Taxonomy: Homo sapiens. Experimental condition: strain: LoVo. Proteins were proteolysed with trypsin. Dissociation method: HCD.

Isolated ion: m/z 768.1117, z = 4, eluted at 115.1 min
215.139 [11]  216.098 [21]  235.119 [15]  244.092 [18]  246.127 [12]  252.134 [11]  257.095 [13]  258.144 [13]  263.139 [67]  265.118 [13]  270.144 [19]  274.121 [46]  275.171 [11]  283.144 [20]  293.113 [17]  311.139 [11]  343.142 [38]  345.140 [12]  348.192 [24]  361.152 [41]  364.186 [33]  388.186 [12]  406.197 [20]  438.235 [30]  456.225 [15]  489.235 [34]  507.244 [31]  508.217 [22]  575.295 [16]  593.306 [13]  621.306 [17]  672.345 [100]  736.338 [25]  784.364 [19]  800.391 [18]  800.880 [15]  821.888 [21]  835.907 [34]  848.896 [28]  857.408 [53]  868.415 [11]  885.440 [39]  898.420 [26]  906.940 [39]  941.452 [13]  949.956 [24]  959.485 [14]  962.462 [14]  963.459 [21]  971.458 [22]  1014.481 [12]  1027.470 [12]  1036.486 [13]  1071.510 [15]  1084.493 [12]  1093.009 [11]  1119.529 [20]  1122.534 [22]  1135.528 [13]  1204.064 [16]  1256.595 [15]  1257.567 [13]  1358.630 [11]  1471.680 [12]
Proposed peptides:
  LC[Carbamidomethyl]SLFYTNEEVAK[Carbamyl]NTHC[Carbamidomethyl]SSLPHYQK: 99%
Mods: carbamidomethylation on C2, carbamylation on K13 and carbamidomethylation on C17 | Error: +1.8 ppm | Cleavages seen: 17 of 24
Annotated peaks: 275.17 is y2+ +QK; 438.24 is y3+ +Y; 575.30 is y4+ +H; 672.35 is y5+ +P; 959.49 is y8+ +SSL; 1119.53 is y9+ +C[Carbamidomethyl]; 1256.60 is y10+ +H; 1471.68 is y12+ +NT; 736.34 is y12++; 821.89 is y13++ +K[Carbamyl]; 857.41 is y14++ +A; 906.94 is y15++ +V; 971.46 is y16++ +E; 1093.01 is y18++ +NE; 274.12 is b2+ +LC[Carbamidomethyl]; 361.15 is b3+ +S; 621.31 is b5+ +LF; 784.36 is b6+ +Y; 1257.57 is b10+; 258.14 is y2-NH3+; 848.90 is y14-NH3++; 962.46 is y16-H2O++; 1027.47 is y17-NH3++; 1084.49 is y18-NH3++; 343.14 is b3-H2O+; 456.23 is b4-H2O+; 898.42 is b15-H2O++; 246.13 is a2+; 216.10 is internal-TN; 235.12 is internal-PH; 244.09 is internal-NE; 265.12 is internal-YT; 283.14 is internal-FY-CO; 311.14 is internal-FY; 345.14 is internal-TNE; 348.19 is internal-SLF